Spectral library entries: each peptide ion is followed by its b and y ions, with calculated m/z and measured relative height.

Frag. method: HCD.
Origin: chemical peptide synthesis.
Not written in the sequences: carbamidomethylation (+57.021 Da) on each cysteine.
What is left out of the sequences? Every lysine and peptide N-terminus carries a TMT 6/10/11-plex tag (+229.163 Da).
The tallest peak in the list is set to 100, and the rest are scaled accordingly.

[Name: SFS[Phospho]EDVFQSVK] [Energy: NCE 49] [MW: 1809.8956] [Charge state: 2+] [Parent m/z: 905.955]
|mz|Abund|annotation|
|:-:|:-:|:-:|
|317.202|100|b1|
|376.276|75|y1|
|464.271|28|b2|
|475.344|22|y2|
|562.376|18|y3|

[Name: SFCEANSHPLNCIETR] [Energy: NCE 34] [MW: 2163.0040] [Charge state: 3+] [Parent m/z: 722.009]
|mz|Abund|annotation|
|:-:|:-:|:-:|
|175.119|9|y1|
|276.167|30|y2|
|317.202|4|b1|
|405.209|4|y3|
|464.271|5|b2|
|501.755|20|y8(2+)|
|518.293|4|y4|
|570.285|6|y9(2+)|
|581.761|15|b8(2+)|
|624.301|7|b3|
|630.287|4|b9(2+)|
|678.324|7|y5|
|686.829|3|b10(2+)|
|706.341|4|y12(2+)|
|743.851|4|b11(2+)|
|753.344|20|b4|
|792.367|19|y6|
|823.866|4|b12(2+)|
|824.381|22|b5|
|880.408|4|b13(2+)|
|905.451|12|y7|
|938.424|22|b6|
|944.930|6|b14(2+)|
|1002.504|100|y8|
|1025.456|34|b7|
|1139.563|3|y9|
|1162.515|5|b8|

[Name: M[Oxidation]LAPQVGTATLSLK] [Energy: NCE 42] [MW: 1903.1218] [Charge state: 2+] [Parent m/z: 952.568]
|mz|Abund|annotation|
|:-:|:-:|:-:|
|376.276|100|y1|
|377.206|78|b1|
|489.360|36|y2|
|490.290|41|b2|
|561.327|28|b3|
|576.392|53|y3|
|689.476|21|y4|
|786.438|5|b5|
|790.524|17|y5|
|861.561|15|y6|
|962.608|5|y7|
|1019.630|20|y8|
|1118.698|8|y9|
|1343.810|12|y11|
|1414.847|2|y12|

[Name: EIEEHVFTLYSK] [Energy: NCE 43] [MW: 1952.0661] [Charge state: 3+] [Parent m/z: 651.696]
|mz|Abund|annotation|
|:-:|:-:|:-:|
|359.213|16|b1|
|376.276|19|y1|
|434.224|87|b5(2+)|
|463.308|35|y2|
|472.297|15|b2|
|483.758|8|b6(2+)|
|601.339|40|b3|
|626.371|31|y3|
|730.382|100|b4|
|739.455|12|y4|
|840.503|10|y5|
|867.441|10|b5|
|987.571|8|y6|
|1086.640|1|y7|

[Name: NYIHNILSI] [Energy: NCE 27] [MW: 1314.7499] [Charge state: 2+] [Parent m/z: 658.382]
|mz|Abund|annotation|
|:-:|:-:|:-:|
|110.071|1|H immonium|
|219.134|3|y2|
|332.218|2|y3|
|379.213|14|b4(2+)|
|436.235|80|b5(2+)|
|492.777|100|b6(2+)|
|507.276|2|b2|
|549.319|53|b7(2+)|
|592.835|22|b8(2+)|
|620.361|8|b3|
|696.404|2|y6|
|757.419|8|b4|
|871.462|3|b5|
|984.546|2|b6|

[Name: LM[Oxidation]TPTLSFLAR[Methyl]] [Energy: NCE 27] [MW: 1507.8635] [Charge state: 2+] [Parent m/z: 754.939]
|mz|Abund|annotation|
|:-:|:-:|:-:|
|189.135|96|y1|
|260.172|9|y2|
|343.254|100|b1|
|490.290|43|b2|
|591.337|60|b3|
|607.356|11|y5|
|789.438|15|b5|
|918.541|85|y8|
|989.554|11|b7|
|1019.588|35|y9|
|1136.622|25|b8|
|1166.624|46|y10|
|1249.706|22|b9|
|1320.744|52|b10|